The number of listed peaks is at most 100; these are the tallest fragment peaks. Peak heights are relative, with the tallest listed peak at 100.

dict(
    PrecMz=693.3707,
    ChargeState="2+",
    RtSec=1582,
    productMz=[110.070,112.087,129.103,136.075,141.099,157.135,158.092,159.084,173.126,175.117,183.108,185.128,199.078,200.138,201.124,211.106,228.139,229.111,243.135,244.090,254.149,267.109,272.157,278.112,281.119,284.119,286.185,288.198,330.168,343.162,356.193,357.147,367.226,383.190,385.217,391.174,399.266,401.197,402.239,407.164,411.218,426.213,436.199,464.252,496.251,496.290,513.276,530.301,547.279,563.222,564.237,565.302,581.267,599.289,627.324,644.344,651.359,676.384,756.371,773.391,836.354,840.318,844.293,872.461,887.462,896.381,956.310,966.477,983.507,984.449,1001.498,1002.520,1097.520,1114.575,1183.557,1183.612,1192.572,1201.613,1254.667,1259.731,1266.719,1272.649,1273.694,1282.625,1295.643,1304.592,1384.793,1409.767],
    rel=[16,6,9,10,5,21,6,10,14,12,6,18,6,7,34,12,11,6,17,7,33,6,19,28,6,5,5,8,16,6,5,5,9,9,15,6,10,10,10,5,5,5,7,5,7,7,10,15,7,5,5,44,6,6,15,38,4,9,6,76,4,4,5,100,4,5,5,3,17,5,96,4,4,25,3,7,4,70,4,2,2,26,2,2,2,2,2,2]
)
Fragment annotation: 112.087: immonium R-NH3 | 157.135: a2 | 158.092: y1-NH3 | 173.126: internal SL-CO | 175.117: y1 | 185.128: b2 | 201.124: internal SL | 244.090: internal EN | 254.149: b3-H2O | 272.157: b3 | 288.198: y2 | 343.162: internal VEN | 356.193: internal QNL | 357.147: internal NQN | 367.226: b4-H2O | 385.217: y3-NH3 | 402.239: y3 | 513.276: y4-NH3 | 530.301: y4 | 627.324: y5-NH3 | 644.344: y5 | 756.371: y6-NH3 | 773.391: y6 | 872.461: y7 | 966.477: b9-H2O | 983.507: y8-H2O | 1001.498: y8 | 1114.575: y9 | 1183.612: y10-H2O | 1201.613: y10 | 1272.649: y11
Matches:
- IASLEVENQNLR | very high, 99%
Mods: none
Elemental formula: C58H100N18O21
Backbone bonds with an ion: 11 of 11
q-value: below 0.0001
From protein: Elongation factor 1-delta (EEF1D, P53787)
Protein positions: 84-95
Taxon: Oryctolagus cuniculus
Precursor neutral mass: 1384.727 Da
Residues the ladder does not order: none

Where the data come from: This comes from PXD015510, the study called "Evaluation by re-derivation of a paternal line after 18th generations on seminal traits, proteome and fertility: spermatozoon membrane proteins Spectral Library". The sample was prepared from Oryctolagus cuniculus cuniculus. Sample conditions: strain: paternal line R; material: spermatozoa. Digestion: trypsin. MS used: TripleTOF 5600.